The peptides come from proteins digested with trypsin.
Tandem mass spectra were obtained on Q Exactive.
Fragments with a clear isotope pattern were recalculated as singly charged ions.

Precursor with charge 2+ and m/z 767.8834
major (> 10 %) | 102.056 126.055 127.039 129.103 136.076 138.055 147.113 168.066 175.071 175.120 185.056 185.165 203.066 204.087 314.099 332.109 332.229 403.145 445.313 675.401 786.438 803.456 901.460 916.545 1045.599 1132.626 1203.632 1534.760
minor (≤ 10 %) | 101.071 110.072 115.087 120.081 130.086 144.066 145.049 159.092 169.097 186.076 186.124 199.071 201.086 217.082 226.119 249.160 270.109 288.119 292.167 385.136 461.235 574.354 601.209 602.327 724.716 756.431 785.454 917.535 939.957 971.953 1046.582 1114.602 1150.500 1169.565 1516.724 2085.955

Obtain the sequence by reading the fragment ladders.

The precursor ion at m/z 767.8834 carries charge 2+, so its neutral mass is 1533.752 Da.

With water plus a proton (19.018) as the starting point, the y ladder from the C-terminus reads:
y1 147.113: +128.095 = K
y2 332.229: +185.116 = K(+57.02)
y3 445.313: +113.084 = L/I
y4 574.354: +129.041 = E
y5 675.401: +101.047 = T
y6 803.456: +128.055 = Q
y7 916.545: +113.089 = L/I
y9 1132.626: +216.081 = possibly D + T, or E + S (order not shown)
MH+ exceeds the last y ion by 402.13, corresponding to a stretch of undetermined residues

Start at 1.007 (a proton) and follow the b series from the N-terminus:
b2 203.066: +202.059 = possibly A + M, or D + S (order not shown)
b3 332.109: +129.043 = E
b4 403.145: +71.036 = A

Together the steps give [gap 202.059]EA[gap 216.081]LQTELK[+57.0215]K, with each open stretch written as its mass. Any L could be I.

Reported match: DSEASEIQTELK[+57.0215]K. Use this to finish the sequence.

DS weighs 202.059, for the gap of 202.059.
SE weighs 216.075, for the gap of 216.081.
The whole peptide comes to 1533.752 Da, against 1533.752 measured.

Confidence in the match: 0.90
Peak identities: 101.071 [immonium Q]; 102.056 [immonium E]; 129.103 [y1-18]; 130.086 [y1-17]; 147.113 [y1]; 175.071 [a2]; 185.056 [b2-18]; 203.066 [b2]; 270.109 [internal SEA-18]; 288.119 [internal SEA]; 314.099 [b3-18]; 332.109 [b3]; 332.229 [y2]; 385.136 [b4-18]; 403.145 [b4]; 445.313 [y3]; 574.354 [y4]; 601.209 [b6-18]; 602.327 [y10^2]; 675.401 [y5]; 785.454 [y6-18]; 786.438 [y6-17]; 803.456 [y6]; 916.545 [y7]; 1114.602 [y9-18]; 1132.626 [y9]; 1534.760 [p]